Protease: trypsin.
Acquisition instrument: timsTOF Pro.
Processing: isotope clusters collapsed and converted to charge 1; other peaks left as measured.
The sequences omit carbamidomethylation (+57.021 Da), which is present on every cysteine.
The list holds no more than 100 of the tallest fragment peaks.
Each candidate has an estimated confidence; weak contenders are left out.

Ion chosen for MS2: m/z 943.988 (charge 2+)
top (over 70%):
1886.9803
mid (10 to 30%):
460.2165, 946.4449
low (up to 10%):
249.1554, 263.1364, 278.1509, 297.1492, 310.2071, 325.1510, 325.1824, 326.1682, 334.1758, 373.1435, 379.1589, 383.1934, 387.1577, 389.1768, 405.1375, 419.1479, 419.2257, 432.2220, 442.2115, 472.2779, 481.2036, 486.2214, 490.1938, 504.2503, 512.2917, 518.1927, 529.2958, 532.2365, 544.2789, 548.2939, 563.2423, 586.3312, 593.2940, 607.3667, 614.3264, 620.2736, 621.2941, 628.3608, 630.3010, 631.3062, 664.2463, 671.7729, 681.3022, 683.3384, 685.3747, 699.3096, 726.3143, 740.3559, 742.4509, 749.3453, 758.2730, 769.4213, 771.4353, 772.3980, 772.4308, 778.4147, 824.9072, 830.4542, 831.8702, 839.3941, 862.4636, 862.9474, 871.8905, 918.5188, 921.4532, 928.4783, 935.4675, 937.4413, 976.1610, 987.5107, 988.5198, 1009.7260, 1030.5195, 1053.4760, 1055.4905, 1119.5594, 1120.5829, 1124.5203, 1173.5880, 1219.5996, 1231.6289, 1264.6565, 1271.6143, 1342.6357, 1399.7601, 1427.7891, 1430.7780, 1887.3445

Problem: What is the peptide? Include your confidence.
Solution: YPQAPVIMGNTSVGPEVK
Reliability: firm

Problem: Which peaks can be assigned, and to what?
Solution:
- b3, 389.1768
- a4, 432.2220
- b4-H2O, 442.2115
- b4, 460.2165
- y4, 472.2779
- y5, 529.2958
- y6, 628.3608
- b7, 769.4213
- y17(2+), 862.4636
- precursor-NH3(2+), 935.4675
- y10, 987.5107
- y12, 1231.6289

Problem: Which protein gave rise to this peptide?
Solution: Aldehyde oxidase (AOX1, Q06278), residues 259 to 276.